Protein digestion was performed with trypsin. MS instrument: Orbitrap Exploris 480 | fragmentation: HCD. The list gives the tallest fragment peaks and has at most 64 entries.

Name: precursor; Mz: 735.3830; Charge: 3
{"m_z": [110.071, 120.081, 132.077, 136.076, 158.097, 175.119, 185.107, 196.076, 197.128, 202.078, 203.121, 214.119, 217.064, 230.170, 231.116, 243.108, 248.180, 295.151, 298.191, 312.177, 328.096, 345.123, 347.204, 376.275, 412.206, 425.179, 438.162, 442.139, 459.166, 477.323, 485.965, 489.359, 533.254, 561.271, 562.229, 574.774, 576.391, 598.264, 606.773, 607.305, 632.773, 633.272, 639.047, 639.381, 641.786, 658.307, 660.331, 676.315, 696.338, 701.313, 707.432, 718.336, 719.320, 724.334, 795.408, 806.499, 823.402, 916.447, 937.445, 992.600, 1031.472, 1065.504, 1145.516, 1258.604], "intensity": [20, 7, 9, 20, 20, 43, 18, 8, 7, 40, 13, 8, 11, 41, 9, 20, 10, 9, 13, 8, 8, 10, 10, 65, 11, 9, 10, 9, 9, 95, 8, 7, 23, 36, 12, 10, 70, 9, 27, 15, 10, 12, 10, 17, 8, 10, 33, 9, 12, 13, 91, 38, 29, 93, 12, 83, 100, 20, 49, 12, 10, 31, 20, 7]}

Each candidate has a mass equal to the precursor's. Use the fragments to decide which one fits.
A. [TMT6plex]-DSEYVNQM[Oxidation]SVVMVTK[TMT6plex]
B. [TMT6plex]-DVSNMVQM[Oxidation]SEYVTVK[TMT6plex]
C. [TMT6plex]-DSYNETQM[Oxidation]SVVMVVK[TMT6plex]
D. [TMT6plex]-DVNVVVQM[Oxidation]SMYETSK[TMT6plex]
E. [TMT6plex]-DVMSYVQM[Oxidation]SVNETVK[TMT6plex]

Option A: [TMT6plex]-DSEYVNQM[Oxidation]SVVMVTK[TMT6plex]. The b and y ion matches total 11 for A, 2 for B, 1 for C, 2 for D and 2 for E.

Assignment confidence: almost certain
Interpreted peaks: 376.275 y1, 477.323 y2, 576.391 y3, 707.432 y4, 806.499 y5, 992.600 y7, 561.271 b3, 724.334 b4, 823.402 b5, 937.445 b6, 1065.504 b7, 696.338 a4, 795.408 a5, 203.121 int VM-CO, 214.119 int VN, 231.116 int VM, 243.108 int NQ, 136.076 imm(Y), 230.170 intact tag